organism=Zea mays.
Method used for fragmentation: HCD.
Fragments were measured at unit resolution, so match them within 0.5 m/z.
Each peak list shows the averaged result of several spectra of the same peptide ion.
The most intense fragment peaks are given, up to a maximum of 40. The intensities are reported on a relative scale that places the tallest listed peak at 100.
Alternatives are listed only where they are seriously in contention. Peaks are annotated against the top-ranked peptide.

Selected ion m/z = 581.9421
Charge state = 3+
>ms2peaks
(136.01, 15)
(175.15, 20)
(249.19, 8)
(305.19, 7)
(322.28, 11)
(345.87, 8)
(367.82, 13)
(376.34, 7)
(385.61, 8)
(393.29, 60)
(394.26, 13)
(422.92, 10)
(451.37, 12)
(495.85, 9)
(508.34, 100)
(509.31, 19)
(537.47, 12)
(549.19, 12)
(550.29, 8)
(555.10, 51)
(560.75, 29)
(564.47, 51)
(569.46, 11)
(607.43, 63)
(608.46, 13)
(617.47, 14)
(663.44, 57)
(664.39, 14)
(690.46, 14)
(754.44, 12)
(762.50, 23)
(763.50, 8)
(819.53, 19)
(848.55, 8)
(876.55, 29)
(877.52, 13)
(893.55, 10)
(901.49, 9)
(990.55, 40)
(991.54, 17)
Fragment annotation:
y1 +R	175.15
y2 +F	322.28
y3 +A	393.29
y4 +D	508.34
y5 +V	607.43
y6 +M[+15.9949]	754.44
b5	663.44
b6 +V	762.50
b7 +G	819.53
b8 +G	876.55
b9 +N	990.55
b9++	495.85
b10++ +M[+15.9949]	569.46
y2-NH3	305.19
y3-NH3	376.34
a2	249.19
a8	848.55
y3 M+1	394.26
y4 M+1	509.31
y5 M+1	608.46
b5 M+1	664.39
b6 M+1	763.50
b8 M+1	877.52
b9 M+1	991.54
Call: LYRDDVGGNM[+15.9949]VDAFR
How sure: high, 99%
Elemental formula: C74H114N22O25S
Calculated monoisotopic mass: 1742.8046 Da
Intensity explained: 68%
Cleavages seen: 10 of 14
Order not fixed by the main ion series: L1-D5